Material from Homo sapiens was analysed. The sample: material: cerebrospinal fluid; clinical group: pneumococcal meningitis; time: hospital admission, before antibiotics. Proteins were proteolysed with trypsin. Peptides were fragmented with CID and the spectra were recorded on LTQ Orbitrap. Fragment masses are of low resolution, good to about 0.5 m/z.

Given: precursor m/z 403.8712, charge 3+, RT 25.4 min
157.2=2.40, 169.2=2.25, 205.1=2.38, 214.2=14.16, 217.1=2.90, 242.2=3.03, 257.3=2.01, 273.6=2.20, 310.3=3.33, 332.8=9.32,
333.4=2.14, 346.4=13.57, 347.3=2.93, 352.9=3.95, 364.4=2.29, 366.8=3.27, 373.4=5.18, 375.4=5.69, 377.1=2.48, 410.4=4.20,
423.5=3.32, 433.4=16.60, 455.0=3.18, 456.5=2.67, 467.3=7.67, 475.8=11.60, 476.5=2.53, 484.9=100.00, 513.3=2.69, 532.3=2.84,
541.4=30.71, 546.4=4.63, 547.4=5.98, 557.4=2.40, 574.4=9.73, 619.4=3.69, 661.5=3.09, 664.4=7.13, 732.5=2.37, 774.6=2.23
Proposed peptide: [+57.0215]-ALGHLDLSGNR (0.75); or ALGH[+57.0215]LDLSGNR (0.05)
Neutral mass: 1208.592 Da
Peak assignments (best match):
346.4: y3
433.4: y4
546.4: y5
661.5: y6
774.6: y7
456.5: y8++
484.9: y9++
541.4: y10++
242.2: b2
664.4: b6
332.8: b6++
157.2: y1-H2O
475.8: y9-H2O++
214.2: a2